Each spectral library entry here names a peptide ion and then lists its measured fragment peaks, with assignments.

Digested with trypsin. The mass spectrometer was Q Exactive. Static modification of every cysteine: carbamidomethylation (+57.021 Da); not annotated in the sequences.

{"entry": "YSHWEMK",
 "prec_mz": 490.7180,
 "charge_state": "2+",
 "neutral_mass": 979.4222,
 "peakList": [[101.072, 5], [102.056, 10, "imm. E"], [110.072, 59, "imm. H"], [115.051, 5], [120.081, 16], [129.102, 100, "y1-18"], [130.087, 26, "y1-17"], [136.076, 66, "imm. Y"], [147.113, 44, "y1"], [158.093, 7], [159.093, 6, "imm. W"], [175.119, 44], [178.086, 6], [201.124, 8], [213.087, 5], [221.128, 7], [223.109, 17, "a2"], [225.099, 9, "int SH"], [272.164, 5], [278.155, 27, "y2"], [301.186, 5], [304.728, 5], [324.148, 7, "int HW"], [332.172, 5], [352.145, 6, "b5^2"], [365.675, 20, "y5^2"], [370.153, 7, "b3-18"], [380.078, 5], [388.160, 16, "b3"], [435.182, 7, "int HWE-18"], [448.256, 8], [453.193, 6, "int HWE"], [455.272, 8], [460.239, 28], [461.234, 5], [472.294, 43], [473.285, 27], [481.743, 9], [535.290, 6], [593.281, 26, "y4"], [730.336, 6, "y5"], [817.372, 6, "y6"]]}
Chance of being right: 98%